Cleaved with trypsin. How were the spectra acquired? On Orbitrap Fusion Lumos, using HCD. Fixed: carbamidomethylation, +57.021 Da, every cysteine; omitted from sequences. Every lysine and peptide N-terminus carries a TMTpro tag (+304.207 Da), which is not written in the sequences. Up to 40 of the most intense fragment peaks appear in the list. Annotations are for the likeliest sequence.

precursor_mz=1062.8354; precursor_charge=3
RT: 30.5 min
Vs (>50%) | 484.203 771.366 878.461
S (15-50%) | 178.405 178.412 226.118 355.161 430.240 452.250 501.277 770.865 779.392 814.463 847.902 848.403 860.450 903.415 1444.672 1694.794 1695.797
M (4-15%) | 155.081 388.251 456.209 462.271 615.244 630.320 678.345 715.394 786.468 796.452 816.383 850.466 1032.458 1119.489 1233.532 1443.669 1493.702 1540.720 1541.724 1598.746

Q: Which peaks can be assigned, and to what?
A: {"y4": 430.240, "y5 +A": 501.277, "y6 +E": 630.320, "y8 +GE": 816.383, "y9 +S": 903.415, "y10 +E": 1032.458, "y11 +S": 1119.489, "y12 +N": 1233.532, "y14 +PL": 1443.669, "y15 +P": 1540.720, "y15(2+)": 770.865, "y17 +PG": 1694.794, "y17(2+)": 847.902, "b1 +M(+15.99)": 452.250, "b3 +PE": 678.345, "b4 +T": 779.392, "b5 +V": 878.461, "b4-CH4SO": 715.394, "b5-CH4SO": 814.463, "b5-H2O": 860.450, "a5": 850.466, "int(PG)": 155.081, "int(PQ)": 226.118, "int(PQE)": 355.161, "int(PGPPL)": 462.271, "int(PQEE)": 484.203, "int(PQEEM)": 615.244, "y15(2+) 13C": 771.366, "y17(2+) 13C": 848.403, "y14 13C": 1444.672, "y15 13C": 1541.724, "y17 13C": 1695.797}

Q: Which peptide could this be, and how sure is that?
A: M(+15.99)PETVPQEEMPGPPLNSESGEEAPTGR, probability 99%

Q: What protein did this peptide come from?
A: DNA-directed RNA polymerase I subunit RPA34 (POLR1G, O15446), residues 472 to 498.